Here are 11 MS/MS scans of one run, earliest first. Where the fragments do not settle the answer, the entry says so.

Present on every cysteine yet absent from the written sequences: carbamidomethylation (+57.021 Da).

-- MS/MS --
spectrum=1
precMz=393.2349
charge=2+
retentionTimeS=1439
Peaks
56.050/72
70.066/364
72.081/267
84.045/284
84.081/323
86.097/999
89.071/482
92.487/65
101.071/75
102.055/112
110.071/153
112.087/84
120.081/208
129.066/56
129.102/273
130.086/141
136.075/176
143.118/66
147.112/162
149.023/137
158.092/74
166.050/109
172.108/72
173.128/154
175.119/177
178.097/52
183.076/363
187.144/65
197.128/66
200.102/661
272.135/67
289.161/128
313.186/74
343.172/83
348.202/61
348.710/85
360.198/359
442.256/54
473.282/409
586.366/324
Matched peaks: 84.045 [immonium Q-17], 86.097 [immonium L/I], 101.071 [immonium Q], 112.087 [immonium R-17], 129.066 [AG internal], 158.092 [y1-17], 172.108 [a2], 175.119 [y1], 183.076 [b2-17], 200.102 [b2], 272.135 [y3-17], 289.161 [y3], 313.186 [b3], 343.172 [y4-17], 360.198 [y4], 473.282 [y5], 586.366 [y6]
Best candidate: AQILAGGR
Reliability: fairly high
Not ruled out: none close
Theoretical neutral mass: 784.4555 Da

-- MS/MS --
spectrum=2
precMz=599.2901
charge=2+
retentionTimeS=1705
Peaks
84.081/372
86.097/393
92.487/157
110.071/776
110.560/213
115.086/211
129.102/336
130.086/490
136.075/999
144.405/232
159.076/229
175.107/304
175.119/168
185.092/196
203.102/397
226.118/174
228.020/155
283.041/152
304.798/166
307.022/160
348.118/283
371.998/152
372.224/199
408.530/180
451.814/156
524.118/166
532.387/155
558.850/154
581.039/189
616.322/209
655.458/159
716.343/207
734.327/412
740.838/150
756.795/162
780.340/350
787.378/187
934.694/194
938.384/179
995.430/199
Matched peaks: no ion series assigned
Best candidate: not identified

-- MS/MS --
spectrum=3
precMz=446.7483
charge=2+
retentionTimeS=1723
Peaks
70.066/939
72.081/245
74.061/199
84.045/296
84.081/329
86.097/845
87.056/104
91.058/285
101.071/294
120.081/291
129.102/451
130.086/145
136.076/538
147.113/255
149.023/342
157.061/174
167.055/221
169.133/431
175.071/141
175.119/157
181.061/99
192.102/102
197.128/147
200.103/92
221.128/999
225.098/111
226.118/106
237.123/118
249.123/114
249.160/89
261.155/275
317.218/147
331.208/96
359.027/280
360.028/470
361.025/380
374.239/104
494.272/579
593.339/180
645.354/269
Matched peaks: no ion series assigned
Best candidate: unassigned

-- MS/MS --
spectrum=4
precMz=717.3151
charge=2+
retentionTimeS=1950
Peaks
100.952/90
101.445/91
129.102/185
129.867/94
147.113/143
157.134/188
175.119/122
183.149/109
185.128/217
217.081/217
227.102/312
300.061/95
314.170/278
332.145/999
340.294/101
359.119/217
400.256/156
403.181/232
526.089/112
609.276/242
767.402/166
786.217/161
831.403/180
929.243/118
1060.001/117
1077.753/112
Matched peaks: no ion series assigned
Best candidate: not identified

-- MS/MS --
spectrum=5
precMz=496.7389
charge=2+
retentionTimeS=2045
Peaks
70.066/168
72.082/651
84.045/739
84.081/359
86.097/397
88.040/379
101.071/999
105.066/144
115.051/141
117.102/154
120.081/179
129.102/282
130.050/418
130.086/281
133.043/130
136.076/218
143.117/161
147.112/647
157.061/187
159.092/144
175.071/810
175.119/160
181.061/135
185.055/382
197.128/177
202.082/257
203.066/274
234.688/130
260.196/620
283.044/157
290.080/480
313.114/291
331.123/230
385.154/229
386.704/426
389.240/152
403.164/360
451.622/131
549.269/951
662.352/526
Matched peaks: 84.045 [immonium E-18], 84.081 [immonium K-17], 86.097 [immonium L/I], 88.040 [a1], 101.071 [immonium Q], 129.102 [y1-18], 130.086 [y1-17], 133.043 [immonium C(cam)], 147.112 [y1], 175.071 [a2], 185.055 [b2-18], 203.066 [b2], 260.196 [y2], 290.080 [CE internal], 313.114 [b3-18], 331.123 [b3], 385.154 [ICE-18 internal], 386.704 [y6-18^2], 389.240 [y3], 403.164 [ICE internal], 549.269 [y4], 662.352 [y5]
Best candidate: DSQICELK
Reliability: fairly high
Not ruled out: none close
Theoretical neutral mass: 991.4644 Da

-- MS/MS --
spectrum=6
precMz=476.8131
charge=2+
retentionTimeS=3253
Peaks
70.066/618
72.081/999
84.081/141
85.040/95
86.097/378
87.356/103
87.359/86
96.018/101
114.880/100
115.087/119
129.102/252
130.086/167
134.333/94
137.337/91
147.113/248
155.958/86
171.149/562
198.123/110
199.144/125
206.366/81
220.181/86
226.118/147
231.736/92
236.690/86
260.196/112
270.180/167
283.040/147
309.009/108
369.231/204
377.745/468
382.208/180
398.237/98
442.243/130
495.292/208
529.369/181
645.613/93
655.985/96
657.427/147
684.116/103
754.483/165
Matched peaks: 70.066 [immonium P], 72.081 [immonium V], 84.081 [immonium K-17], 86.097 [immonium L/I], 129.102 [y1-18], 130.086 [y1-17], 147.113 [y1], 171.149 [a2], 198.123 [PQ-28 internal], 199.144 [b2], 226.118 [PQ internal], 260.196 [y2], 270.180 [GVL internal], 369.231 [y7-17^2], 377.745 [y7^2], 382.208 [VPQG internal], 398.237 [QGVL internal], 495.292 [PQGVL internal], 529.369 [y5], 657.427 [y6], 754.483 [y7]
Best candidate: VVPQGVLIK
Reliability: fairly high
Not ruled out: none close
Theoretical neutral mass: 951.6117 Da

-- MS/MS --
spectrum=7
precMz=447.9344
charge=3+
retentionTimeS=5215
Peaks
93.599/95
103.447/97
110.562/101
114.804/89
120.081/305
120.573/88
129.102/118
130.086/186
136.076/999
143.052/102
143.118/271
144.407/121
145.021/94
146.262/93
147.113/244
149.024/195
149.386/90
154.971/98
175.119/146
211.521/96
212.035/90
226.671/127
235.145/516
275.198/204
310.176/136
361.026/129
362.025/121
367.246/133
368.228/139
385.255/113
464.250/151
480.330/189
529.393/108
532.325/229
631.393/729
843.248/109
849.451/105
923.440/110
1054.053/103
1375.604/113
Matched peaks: no ion series assigned
Best candidate: unidentified

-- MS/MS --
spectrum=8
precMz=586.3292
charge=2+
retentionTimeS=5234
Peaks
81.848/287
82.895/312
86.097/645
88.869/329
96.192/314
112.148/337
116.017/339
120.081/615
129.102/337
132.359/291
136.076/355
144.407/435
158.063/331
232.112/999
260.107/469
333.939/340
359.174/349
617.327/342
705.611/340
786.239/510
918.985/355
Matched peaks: no ion series assigned
Best candidate: unassigned

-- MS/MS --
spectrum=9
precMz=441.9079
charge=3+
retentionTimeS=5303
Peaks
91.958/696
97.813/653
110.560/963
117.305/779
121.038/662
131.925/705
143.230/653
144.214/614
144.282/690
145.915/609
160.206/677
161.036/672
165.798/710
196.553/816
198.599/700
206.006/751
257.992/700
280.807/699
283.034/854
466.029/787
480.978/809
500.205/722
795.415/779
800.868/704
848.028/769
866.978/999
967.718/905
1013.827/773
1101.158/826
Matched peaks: no ion series assigned
Best candidate: no reliable match

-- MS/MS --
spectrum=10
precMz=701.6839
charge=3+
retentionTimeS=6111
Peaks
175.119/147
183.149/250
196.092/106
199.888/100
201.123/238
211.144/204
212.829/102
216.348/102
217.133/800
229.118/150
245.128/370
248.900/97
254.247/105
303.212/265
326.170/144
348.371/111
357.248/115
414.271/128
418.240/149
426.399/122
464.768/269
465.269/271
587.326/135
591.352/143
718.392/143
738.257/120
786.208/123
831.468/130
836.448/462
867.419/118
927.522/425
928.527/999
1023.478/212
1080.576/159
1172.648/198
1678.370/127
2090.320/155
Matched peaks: 357.248 [y3], 414.271 [y4], 836.448 [y8], 1023.478 [b10], 1080.576 [y10]
Best candidate: GAALDVHETEPFSFSTGPLK
Reliability: low
Not ruled out: none close

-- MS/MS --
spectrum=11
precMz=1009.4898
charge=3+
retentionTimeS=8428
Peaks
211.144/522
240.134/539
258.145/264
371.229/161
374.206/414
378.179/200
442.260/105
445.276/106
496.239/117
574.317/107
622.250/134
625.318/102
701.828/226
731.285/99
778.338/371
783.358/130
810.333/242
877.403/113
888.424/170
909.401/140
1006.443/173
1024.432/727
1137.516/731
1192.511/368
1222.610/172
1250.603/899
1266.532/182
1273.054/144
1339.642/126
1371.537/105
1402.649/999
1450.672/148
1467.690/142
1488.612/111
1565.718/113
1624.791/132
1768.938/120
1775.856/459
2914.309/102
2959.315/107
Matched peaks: no ion series assigned
Best candidate: no peptide assigned

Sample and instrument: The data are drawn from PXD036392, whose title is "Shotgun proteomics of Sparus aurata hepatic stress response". Taxon: Sparus aurata. The proteins had been digested by trypsin. Measurements were performed with Q Exactive as the instrument.